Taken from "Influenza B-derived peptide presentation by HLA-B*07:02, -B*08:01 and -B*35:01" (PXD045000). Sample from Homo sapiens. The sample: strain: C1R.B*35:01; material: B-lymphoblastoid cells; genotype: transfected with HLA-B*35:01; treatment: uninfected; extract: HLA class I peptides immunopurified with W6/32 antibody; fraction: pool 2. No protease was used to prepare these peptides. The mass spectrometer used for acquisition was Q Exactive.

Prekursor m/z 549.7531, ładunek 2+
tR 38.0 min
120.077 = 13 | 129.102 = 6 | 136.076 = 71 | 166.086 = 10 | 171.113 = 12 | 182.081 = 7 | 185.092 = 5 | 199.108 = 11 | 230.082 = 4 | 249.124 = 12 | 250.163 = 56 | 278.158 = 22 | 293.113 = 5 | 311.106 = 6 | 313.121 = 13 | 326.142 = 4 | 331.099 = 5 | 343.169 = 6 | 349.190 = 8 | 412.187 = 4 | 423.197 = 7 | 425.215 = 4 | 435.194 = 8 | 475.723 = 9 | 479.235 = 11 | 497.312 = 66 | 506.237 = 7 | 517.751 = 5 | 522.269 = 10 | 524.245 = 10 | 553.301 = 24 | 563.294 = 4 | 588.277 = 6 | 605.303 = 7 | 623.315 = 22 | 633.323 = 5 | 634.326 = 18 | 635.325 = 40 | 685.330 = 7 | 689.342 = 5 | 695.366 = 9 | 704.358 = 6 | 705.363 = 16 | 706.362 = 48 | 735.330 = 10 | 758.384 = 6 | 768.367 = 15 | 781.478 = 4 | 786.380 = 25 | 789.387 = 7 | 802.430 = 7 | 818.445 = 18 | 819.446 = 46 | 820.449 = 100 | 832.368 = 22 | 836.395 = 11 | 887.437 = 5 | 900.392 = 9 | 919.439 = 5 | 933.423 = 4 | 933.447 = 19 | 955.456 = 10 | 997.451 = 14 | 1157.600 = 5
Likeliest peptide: TPTSHVYM[Oxidation]F
Confidence: secure, 99%
Mods: oxidation on M8
Elemental formula: C50H71N11O15S
Calculated monoisotopic mass: 1097.4852 Da
Mass error: +5.9 ppm
Share of listed intensity explained: 32%
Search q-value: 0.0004
Observed mass: 1097.492 Da
Peaks accounted for: y1 at 166.09, y2 at 313.12, y7 at 900.39, y8 at 997.45, b2 at 199.11, b5 at 524.25, b6 at 623.32, b7 at 786.38, b8 at 933.42, y2-CH4SO at 249.12, y3-CH4SO at 412.19, y7-CH4SO at 836.40, y8-CH4SO at 933.45, b5-H2O at 506.24, b6-H2O at 605.30, b7-H2O at 768.37, a2 at 171.11, a7 at 758.38, precursor-CH4SO++ at 517.75, int(PTSH) at 423.20, int(TSHV) at 425.22, int(PTSHV) at 522.27, int(PTSHVY) at 685.33, Imm-Y at 136.08